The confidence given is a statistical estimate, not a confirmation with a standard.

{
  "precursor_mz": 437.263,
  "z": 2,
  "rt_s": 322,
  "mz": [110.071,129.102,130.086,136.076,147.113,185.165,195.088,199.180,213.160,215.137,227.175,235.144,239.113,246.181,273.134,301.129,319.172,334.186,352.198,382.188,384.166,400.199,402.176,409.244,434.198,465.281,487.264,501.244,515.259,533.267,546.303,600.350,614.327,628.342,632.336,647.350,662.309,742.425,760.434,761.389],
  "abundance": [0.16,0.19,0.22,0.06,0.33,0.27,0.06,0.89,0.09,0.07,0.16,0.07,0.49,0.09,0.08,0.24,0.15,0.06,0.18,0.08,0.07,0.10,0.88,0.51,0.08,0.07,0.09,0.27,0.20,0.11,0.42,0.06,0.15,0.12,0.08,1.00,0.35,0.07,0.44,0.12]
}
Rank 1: LLTHYVK (prob. 0.99)
PTMs: none
Matched intensity: 81%
Backbone bonds with an ion: 6 of 6
Order taken from the database: none
Ions assigned:
* 110.071 = imm H
* 129.102 = y(1)-H2O
* 130.086 = y(1)-NH3
* 136.076 = imm Y
* 147.113 = y(1)
* 199.180 = a(2)
* 215.137 = int LT
* 227.175 = b(2)
* 239.113 = int TH
* 246.181 = y(2)
* 273.134 = int HY-CO
* 301.129 = int HY
* 334.186 = int LTH-H2O
* 352.198 = int LTH
* 384.166 = int THY-H2O
* 400.199 = int HYV
* 402.176 = int THY
* 409.244 = y(3)
* 465.281 = b(4)
* 501.244 = int THYV
* 515.259 = int LTHY
* 546.303 = y(4)
* 600.350 = a(5)
* 628.342 = b(5)
* 647.350 = y(5)
* 742.425 = y(6)-H2O
* 760.434 = y(6)

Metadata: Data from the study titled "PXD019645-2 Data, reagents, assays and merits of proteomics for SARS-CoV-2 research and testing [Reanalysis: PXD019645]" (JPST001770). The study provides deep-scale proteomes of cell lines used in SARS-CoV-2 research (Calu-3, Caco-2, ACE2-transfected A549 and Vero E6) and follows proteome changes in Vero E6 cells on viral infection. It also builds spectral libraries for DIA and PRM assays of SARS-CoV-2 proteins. Proteins were subjected to digestion with trypsin. Data acquired on Orbitrap Fusion Lumos.